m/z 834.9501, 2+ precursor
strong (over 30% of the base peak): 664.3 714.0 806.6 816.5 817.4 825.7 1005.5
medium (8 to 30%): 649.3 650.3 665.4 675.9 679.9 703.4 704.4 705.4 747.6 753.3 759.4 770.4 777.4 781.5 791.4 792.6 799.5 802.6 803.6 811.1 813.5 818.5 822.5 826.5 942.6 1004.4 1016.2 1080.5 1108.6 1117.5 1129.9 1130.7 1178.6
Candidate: LEPLVLVQLSEHYE - fairly high
Modified residues: none; Elemental formula: C77H121N17O24; Precursor mass error: +5.2 ppm; Matched intensity: 29%
Explained peaks: 714.0 (y12²⁺), 825.7 (prec-H2O²⁺), 1005.5 (b9), 664.3 (y5), 1117.5 (y9), 1004.4 (y8), 777.4 (y6)

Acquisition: Conditions of this sample: run type: standard; material: synthetic tryptic peptide pool. Tandem mass spectra were obtained on Orbitrap Fusion ETD by means of CID fragmentation. Expect fragment mass errors of up to 0.5 m/z. Material: synthetic peptides.